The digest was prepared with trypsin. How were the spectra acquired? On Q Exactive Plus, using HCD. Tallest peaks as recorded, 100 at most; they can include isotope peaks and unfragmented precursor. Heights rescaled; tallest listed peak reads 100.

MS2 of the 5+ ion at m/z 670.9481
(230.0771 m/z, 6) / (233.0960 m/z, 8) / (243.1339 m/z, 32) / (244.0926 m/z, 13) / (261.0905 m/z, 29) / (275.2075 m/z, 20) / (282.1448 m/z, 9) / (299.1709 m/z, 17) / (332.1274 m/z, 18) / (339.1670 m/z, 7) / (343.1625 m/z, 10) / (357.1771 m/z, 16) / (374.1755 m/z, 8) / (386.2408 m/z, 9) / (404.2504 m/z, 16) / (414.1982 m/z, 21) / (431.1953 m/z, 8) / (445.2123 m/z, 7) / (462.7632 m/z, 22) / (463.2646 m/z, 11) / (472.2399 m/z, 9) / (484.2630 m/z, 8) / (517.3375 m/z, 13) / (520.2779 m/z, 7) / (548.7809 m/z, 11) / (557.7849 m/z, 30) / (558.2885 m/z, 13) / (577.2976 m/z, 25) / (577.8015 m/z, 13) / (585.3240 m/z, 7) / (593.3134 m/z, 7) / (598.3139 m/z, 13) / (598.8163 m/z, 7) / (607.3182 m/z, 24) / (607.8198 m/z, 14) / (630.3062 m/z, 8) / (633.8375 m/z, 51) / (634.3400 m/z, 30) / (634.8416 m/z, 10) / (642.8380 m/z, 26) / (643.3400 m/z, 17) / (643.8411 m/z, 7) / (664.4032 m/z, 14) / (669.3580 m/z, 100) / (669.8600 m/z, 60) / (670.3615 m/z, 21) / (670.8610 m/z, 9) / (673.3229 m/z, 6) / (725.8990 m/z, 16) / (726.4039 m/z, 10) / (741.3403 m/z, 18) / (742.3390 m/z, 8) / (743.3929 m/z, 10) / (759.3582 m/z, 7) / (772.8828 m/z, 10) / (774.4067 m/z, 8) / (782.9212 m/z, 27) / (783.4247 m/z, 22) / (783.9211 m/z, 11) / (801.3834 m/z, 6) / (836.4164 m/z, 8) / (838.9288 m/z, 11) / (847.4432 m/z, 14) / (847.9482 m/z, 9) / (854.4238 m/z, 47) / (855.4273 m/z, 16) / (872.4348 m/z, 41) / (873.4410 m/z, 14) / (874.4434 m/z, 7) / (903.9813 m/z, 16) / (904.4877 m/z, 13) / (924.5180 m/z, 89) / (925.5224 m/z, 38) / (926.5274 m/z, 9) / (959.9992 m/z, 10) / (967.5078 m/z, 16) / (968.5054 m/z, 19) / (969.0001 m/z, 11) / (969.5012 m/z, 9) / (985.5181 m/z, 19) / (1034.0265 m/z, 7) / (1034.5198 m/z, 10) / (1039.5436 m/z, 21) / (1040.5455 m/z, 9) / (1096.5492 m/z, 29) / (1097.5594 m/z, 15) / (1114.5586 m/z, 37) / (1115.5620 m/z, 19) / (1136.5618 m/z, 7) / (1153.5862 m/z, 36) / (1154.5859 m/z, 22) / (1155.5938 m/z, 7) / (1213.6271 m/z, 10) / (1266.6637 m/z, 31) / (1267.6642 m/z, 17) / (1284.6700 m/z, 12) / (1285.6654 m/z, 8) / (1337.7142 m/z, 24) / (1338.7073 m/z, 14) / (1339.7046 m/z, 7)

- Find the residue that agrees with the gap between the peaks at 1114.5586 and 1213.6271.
  Difference 99.0685, in line with valine (V) (residue mass 99.0684).

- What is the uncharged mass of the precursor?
  The expression (m/z − 1.00728) × 5 evaluates to 3349.704 Da.

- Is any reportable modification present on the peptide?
  No, none.

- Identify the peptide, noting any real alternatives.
  ELGTKDDLLEVAMELENIALNDPYFIEKK (prob. 99%)

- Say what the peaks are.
  230.0771: internal ND
233.0960: internal ME-CO
243.1339: b2
244.0926: internal EN
261.0905: internal ME
275.2075: y2
282.1448: b3-H2O
299.1709: internal NIA
332.1274: internal AME
339.1670: internal LEN-H2O
343.1625: internal LND
357.1771: internal LEN
374.1755: internal MEL
386.2408: y3-H2O
404.2504: y3
414.1982: internal ALND
431.1953: internal EVAM
445.2123: internal AMEL
462.7632: y7^2
463.2646: y7^2 13C
472.2399: internal KDDL
517.3375: y4
520.2779: y8^2
548.7809: b10-H2O^2
557.7849: b10^2
558.2885: b10^2 13C
577.2976: y9^2
577.8015: y9^2 13C
598.3139: b11-H2O^2
598.8163: b11-H2O^2 13C
607.3182: b11^2
607.8198: b11^2 13C
633.8375: y10^2
634.3400: y10^2 13C
634.8416: y10^2 13C2
642.8380: b12^2
643.3400: b12^2 13C
643.8411: b12^2 13C2
664.4032: y5
725.8990: y12^2
726.4039: y12^2 13C
741.3403: b7-H2O
742.3390: b7-H2O 13C
759.3582: b7
772.8828: b14^2
774.4067: y13-NH3^2
782.9212: y13^2
783.4247: y13^2 13C
783.9211: y13^2 13C2
838.9288: y14-NH3^2
847.4432: y14^2
847.9482: y14^2 13C
854.4238: b8-H2O
855.4273: b8-H2O 13C
872.4348: b8
873.4410: b8 13C
874.4434: b8 13C2
903.9813: y15^2
904.4877: y15^2 13C
924.5180: y7
925.5224: y7 13C
926.5274: y7 13C2
959.9992: y16-NH3^2
967.5078: b9-H2O
968.5054: y16^2
969.0001: y16^2 13C
969.5012: y16^2 13C2
985.5181: b9
1034.0265: y17^2
1034.5198: b19-NH3^2
1039.5436: y8
1040.5455: y8 13C
1096.5492: b10-H2O
1097.5594: b10-H2O 13C
1114.5586: b10
1115.5620: b10 13C
1136.5618: y9-NH3
1153.5862: y9
1154.5859: y9 13C
1155.5938: y9 13C2
1213.6271: b11
1266.6637: y10
1267.6642: y10 13C
1284.6700: b12
1285.6654: b12 13C
1337.7142: y11
1338.7073: y11 13C
1339.7046: y11 13C2

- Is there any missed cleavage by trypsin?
  Missed cleavage count: 2; located after K5 and K28.

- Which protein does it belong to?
  Citrate synthase (gltA, P0ABH7), residues 329 to 357.

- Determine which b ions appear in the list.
  b2, b7, b8, b9, b10, b11, b12 and b14.